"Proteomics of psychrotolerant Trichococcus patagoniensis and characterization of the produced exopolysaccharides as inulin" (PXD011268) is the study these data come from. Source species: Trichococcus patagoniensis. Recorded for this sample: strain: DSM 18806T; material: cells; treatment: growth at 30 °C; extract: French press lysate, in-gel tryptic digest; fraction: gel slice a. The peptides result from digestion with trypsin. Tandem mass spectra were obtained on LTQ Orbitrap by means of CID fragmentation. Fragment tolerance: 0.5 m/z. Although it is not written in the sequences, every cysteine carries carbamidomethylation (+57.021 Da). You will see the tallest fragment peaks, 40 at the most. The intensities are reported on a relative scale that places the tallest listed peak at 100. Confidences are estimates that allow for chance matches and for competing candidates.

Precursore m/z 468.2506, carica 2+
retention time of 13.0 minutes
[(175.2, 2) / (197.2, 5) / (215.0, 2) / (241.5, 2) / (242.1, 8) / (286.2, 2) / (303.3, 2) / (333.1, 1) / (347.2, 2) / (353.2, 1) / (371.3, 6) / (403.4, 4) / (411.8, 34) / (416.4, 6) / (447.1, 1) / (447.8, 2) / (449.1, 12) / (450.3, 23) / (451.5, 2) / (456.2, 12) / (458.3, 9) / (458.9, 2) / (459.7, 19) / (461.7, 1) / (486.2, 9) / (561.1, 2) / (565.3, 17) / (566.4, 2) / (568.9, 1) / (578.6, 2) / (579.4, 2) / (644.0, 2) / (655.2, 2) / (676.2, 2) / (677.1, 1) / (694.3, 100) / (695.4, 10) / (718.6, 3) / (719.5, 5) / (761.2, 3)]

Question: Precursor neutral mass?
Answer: A neutral mass of 934.487 Da follows from (m/z − 1.00728) × 2.

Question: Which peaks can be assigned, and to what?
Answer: 175.2 is y1, 242.1 is b2, 371.3 is b3, 411.8 is y6^2, 450.3 is y3, 451.5 is y3 M+1, 458.3 is a4, 486.2 is b4, 565.3 is y4, 566.4 is y4 M+1, 676.2 is y5-H2O, 677.1 is y5-H2O M+1, 694.3 is y5, 695.4 is y5 M+1, 761.2 is b6

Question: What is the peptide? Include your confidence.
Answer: LKEDFQR
Match probability: 99%
Not ruled out: n/a

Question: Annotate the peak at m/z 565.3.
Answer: The peak at m/z 565.3 is assigned to y4, which represents the last 4 residues (DFQR), charge 1+.